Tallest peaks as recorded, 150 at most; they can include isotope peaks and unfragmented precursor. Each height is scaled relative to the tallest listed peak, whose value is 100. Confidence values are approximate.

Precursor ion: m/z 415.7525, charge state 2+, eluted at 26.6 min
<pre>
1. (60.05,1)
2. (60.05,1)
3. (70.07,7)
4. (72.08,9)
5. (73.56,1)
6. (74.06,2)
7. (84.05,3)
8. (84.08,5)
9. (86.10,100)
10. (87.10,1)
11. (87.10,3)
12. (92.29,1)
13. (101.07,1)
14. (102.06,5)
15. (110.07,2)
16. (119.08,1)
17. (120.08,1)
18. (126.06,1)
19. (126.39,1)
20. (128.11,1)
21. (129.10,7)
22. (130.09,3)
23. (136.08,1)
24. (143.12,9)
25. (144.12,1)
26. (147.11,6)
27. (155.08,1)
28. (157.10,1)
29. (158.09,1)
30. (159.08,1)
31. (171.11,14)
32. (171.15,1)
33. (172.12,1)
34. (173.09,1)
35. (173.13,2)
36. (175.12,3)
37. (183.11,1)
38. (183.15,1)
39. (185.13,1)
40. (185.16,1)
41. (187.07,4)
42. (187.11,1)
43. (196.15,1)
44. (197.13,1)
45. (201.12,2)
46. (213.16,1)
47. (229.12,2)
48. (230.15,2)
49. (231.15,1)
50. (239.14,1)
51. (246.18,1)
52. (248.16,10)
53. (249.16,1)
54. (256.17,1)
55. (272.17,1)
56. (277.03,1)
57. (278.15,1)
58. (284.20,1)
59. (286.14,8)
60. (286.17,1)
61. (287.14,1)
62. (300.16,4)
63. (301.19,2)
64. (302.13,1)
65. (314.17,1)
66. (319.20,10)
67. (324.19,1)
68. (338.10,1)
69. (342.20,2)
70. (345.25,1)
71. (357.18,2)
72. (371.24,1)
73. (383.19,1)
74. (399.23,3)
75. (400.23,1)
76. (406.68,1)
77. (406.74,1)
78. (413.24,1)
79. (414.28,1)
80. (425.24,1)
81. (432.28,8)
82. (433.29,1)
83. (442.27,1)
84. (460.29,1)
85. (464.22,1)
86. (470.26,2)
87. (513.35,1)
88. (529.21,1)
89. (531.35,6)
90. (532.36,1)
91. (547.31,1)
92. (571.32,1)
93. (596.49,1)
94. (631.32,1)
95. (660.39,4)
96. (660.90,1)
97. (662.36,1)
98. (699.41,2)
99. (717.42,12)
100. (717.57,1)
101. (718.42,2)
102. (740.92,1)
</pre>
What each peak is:
y1 +K	147.11
y2 +T	248.16
y3 +A	319.20
y4 +L	432.28
y5 +V	531.35
y6 +E	660.39
y7 +G	717.42
b2 +LG	171.11
b3 +E	300.16
b4 +V	399.23
y1-H2O	129.10
y1-NH3	130.09
y2-H2O	230.15
y3-H2O	301.19
y4-H2O	414.28
y5-H2O	513.35
y7-H2O	699.41
a2	143.12
internal AT-H2O	155.08
internal GE-CO	159.08
internal AT	173.09
internal LA	185.13
internal VL-CO	185.16
internal GE	187.07
internal EV-CO	201.12
internal VL	213.16
internal EV	229.12
internal VLA	284.20
internal GEV	286.14
internal EVL-H2O	324.19
internal EVL	342.20
internal EVLA	413.24
immonium V	72.08
immonium T	74.06
immonium E-H2O	84.05
immonium K-NH3	84.08
immonium L/I	86.10
immonium E	102.06
immonium L/I isotope	87.10
a2 isotope	144.12
b2 isotope	172.12
y2 isotope	249.16
internal GEV isotope	287.14
b4 isotope	400.23
y4 isotope	433.29
y5 isotope	532.36
y7 isotope	718.42
Possible peptides:
1. LGEVLATK (very high)
Precursor error: -0.6 ppm
Explained intensity: 83%
Bond coverage: 7 of 7
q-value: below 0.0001
Precursor neutral mass: 829.490 Da
Order not fixed by the main ion series: none

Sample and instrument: The sample comes from Fusarium graminearum. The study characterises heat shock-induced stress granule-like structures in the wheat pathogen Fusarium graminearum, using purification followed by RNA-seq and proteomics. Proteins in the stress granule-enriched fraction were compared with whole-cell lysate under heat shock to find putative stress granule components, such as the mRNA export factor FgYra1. Conditions of this sample: extract: stress granule-enriched fraction. The proteins were cleaved with trypsin. Analysis was carried out on Q Exactive.